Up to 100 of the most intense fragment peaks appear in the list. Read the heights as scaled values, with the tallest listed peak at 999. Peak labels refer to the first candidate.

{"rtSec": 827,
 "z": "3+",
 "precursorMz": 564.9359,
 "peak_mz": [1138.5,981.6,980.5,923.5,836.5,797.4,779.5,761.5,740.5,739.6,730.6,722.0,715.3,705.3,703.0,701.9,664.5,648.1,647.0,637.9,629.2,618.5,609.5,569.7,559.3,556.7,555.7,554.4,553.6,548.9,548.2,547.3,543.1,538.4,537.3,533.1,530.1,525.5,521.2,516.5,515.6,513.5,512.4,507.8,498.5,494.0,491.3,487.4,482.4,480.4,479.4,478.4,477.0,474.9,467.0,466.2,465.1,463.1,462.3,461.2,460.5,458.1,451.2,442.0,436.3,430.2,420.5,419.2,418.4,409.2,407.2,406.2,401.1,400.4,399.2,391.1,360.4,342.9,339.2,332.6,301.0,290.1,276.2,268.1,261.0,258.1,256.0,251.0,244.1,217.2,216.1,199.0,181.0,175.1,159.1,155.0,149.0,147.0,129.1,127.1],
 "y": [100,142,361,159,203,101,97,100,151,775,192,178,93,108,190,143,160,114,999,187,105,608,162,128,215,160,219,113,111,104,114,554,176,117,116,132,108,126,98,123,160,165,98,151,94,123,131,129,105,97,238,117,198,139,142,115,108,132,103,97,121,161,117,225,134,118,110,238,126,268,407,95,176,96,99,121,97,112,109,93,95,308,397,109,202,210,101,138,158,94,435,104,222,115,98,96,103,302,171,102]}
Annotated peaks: {"y1 +K": 147.0, "y2 +P": 244.1, "y5 +TYR": 664.5, "y6 +D": 779.5, "y7 +G": 836.5, "y8 +S": 923.5, "y8 2+": 462.3, "y9 +G": 980.5, "y11 +GT": 1138.5, "y12 2+ +P": 618.5, "y13 2+ +G": 647.0, "y15 2+ +GQ": 739.6, "b2 +SQ": 216.1, "b4 +GQ": 401.1, "y1-H2O": 129.1, "b2-NH3": 199.0, "b6-H2O": 537.3, "y9 iso1": 981.6}
Peptide: SQGQGPGTGSGDTYRPK - near certain
Explained intensity: 30%
Backbone bonds with an ion: 11 of 16
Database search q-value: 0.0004
Species: Mus musculus
Order not fixed by the main ion series: S1-Q2, G3-Q4, G7-T8, T13-R15

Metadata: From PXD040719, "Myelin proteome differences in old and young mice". Species of origin: Mus musculus. Experimental condition: strain: C57BL/6J; material: sciatic nerve myelin fraction (pooled nerves); extract: myelin isolated by sucrose gradient ultracentrifugation. Peptides were produced with trypsin as the protease. Acquisition details: instrument Orbitrap Fusion Lumos, fragmentation HCD. Fragment m/z values are accurate only to about 0.5.